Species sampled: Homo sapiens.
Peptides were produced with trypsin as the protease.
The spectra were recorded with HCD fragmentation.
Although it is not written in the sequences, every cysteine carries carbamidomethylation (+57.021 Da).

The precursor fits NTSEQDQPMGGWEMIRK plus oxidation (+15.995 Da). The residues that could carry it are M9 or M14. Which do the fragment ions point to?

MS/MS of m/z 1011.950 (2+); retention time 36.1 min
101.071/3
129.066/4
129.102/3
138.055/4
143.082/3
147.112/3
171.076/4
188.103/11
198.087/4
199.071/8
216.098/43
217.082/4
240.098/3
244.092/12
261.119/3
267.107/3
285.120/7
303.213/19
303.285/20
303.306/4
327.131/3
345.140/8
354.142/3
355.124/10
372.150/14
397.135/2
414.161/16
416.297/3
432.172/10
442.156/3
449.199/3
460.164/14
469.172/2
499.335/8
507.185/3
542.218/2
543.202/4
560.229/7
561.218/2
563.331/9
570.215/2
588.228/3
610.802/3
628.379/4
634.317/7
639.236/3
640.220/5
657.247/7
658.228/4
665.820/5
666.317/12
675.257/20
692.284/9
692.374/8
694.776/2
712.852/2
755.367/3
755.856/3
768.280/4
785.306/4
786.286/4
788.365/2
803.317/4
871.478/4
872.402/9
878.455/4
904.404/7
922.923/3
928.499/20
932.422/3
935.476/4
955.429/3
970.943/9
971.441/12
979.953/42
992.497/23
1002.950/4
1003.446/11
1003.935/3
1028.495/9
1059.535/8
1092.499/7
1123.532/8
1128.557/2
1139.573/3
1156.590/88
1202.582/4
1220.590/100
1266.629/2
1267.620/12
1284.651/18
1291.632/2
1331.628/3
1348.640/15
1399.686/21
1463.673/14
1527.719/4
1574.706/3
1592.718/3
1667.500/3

y4 at 563.331, y5 at 692.374 and y8 at 992.497 can be explained by M14 but not by M9. The modification lies on M14, hence NTSEQDQPMGGWEM[Oxidation]IRK.

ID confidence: almost certain
Fragment ions:
* 101.071 = Imm-Q
* 129.102 = y1-H2O
* 147.112 = y1
* 188.103 = a2
* 198.087 = b2-H2O
* 199.071 = b2-NH3
* 216.098 = b2
* 217.082 = SE internal
* 244.092 = QD internal
* 285.120 = b3-H2O
* 303.213 = y2
* 327.131 = SEQ-H2O internal
* 345.140 = SEQ internal
* 372.150 = QDQ internal
* 414.161 = b4-H2O
* 416.297 = y3
* 432.172 = b4
* 460.164 = SEQD internal
* 499.335 = y4-CH4SO
* 542.218 = b5-H2O
* 543.202 = b5-NH3
* 560.229 = b5
* 563.331 = y4
* 610.802 = y10^2
* 628.379 = y5-CH4SO
* 657.247 = b6-H2O
* 658.228 = b6-NH3
* 665.820 = y11-H2O^2
* 666.317 = y11-NH3^2
* 675.257 = b6
* 692.374 = y5
* 785.306 = b7-H2O
* 786.286 = b7-NH3
* 803.317 = b7
* 871.478 = y7-CH4SO
* 872.402 = y15-CH4SO^2
* 878.455 = y6
* 904.404 = y15^2
* 928.499 = y8-CH4SO
* 935.476 = y7
* 979.953 = parent-CH4SO^2
* 992.497 = y8
* 1002.950 = parent-H2O^2
* 1003.446 = parent-NH3^2
* 1059.535 = y9-CH4SO
* 1123.532 = y9
* 1156.590 = y10-CH4SO
* 1202.582 = y10-H2O
* 1220.590 = y10
* 1284.651 = y11-CH4SO
* 1331.628 = y11-NH3
* 1348.640 = y11
* 1463.673 = y12
* 1574.706 = y13-NH3